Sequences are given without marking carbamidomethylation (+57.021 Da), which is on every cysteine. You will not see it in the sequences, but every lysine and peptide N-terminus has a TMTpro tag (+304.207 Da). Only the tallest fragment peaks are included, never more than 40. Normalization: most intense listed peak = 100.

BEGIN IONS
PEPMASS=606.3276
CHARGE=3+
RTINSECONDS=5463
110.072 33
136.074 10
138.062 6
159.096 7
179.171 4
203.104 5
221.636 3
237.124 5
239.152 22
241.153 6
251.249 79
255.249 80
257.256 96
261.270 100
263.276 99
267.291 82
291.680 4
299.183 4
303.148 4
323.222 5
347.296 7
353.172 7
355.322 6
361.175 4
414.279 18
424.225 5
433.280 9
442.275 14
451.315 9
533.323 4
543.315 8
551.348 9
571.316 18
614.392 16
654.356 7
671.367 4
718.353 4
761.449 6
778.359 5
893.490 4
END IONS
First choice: HEM(+15.99)LREELRQR
Probability: 0.90
Close rivals: none in contention
Precursor mass error: -4.9 ppm
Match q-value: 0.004
Residues whose order the peaks leave open: L4-R11
Fragment ions: 442.28 b(1) +H | 221.64 b(1)++ | 571.32 b(2) +E | 718.35 b(3) +M(+15.99) | 654.36 b(3)-CH4SO | 414.28 a(1) | 543.32 a(2) | 110.07 H immonium

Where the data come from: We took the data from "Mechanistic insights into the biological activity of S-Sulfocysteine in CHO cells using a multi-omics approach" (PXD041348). Sampled organism(s): Cricetulus griseus. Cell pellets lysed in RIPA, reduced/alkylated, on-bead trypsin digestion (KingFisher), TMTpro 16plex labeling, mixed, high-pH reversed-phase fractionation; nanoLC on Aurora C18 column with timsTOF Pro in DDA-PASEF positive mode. Recorded for this sample: run type: fraction series; strain: CHO-K1 GS; material: cells; extract: tryptic peptides, high pH reversed-phase fraction; fraction: fraction 3. Protein cleavage by trypsin. Instrument | timsTOF Pro.